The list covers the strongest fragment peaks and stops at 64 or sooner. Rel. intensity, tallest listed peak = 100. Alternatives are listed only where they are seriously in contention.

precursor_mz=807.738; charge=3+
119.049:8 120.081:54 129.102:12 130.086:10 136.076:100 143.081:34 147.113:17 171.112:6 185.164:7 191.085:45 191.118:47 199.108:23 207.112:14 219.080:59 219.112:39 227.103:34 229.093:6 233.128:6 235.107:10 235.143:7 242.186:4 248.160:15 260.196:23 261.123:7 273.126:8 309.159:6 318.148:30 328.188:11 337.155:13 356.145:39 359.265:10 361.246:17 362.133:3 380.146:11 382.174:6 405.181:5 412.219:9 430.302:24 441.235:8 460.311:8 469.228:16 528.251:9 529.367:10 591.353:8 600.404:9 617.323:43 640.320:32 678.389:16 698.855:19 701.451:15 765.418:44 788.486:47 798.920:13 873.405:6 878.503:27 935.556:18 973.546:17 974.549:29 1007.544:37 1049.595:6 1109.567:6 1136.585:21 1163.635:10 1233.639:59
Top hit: SYKGENKAFYPEEISSMVLTK
Certainty: 50%
Other contenders: SMVLDAYSEYVNNFSTAVAVLK - 50%
Precursor neutral mass: 2420.192 Da
Ions assigned under the best match:
147.113 → y1
248.160 → y2
361.246 → y3
460.311 → y4
591.353 → y5
678.389 → y6
765.418 → y7
878.503 → y8
1007.544 → y9
1136.585 → y10
1233.639 → y11
617.323 → y11++
698.855 → y12++
129.102 → y1-H2O
130.086 → y1-NH3
318.148 → SMV internal
356.145 → PEE internal
382.174 → AFY internal
405.181 → SSMV internal
469.228 → PEEI internal
120.081 → immonium F
136.076 → immonium Y

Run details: The sample material stems from Homo sapiens. Tandem mass spectra were obtained by HCD.